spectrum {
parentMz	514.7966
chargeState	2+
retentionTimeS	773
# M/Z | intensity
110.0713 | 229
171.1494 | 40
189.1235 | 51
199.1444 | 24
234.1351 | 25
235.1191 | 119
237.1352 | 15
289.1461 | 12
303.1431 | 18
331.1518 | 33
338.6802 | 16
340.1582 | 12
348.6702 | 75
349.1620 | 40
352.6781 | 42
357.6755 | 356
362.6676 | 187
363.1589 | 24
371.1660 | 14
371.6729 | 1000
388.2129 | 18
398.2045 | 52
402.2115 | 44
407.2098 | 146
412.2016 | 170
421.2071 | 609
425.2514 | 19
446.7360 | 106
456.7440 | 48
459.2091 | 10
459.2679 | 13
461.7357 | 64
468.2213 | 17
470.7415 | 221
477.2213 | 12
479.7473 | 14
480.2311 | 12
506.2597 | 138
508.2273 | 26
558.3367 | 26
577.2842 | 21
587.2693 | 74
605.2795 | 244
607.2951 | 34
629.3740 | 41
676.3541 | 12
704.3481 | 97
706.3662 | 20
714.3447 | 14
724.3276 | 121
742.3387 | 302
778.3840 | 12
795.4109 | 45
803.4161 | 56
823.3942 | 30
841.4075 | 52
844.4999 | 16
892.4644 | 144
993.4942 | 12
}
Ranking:
1. SPSKAVAARAA: 0.90
Formula: C43H77N15O14
Monoisotopic mass: 1027.5774 Da
Matched intensity: 2%
Cleavages seen: 4 of 10
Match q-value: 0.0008
Protein match: Protein transport protein Sec61 subunit beta (SEC61B, P60468)
Protein's organism: Homo sapiens
Observed mass: 1027.579 Da
Ion assignments: 459.2679 -> y5 | 558.3367 -> y6 | 629.3740 -> y7 | 844.4999 -> y9
Probably co-isolated: HPNQQHVVA (2+, m/z 515.27): 189.1235 -> y2 | 235.1191 -> b2 | 349.1620 -> b3 | 425.2514 -> y4 | 477.2213 -> b4 | 605.2795 -> b5 | 742.3387 -> b6 | 795.4109 -> y7 | 841.4075 -> b7 | 892.4644 -> y8

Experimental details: Source organism: Homo sapiens. Recorded for this sample: material: primary tumor tissue (colon); clinical group: colorectal adenocarcinoma; extract: HLA class I peptides (W6/32 immunoprecipitation). The samples were not digested with a protease. Data acquired on Orbitrap Ascend.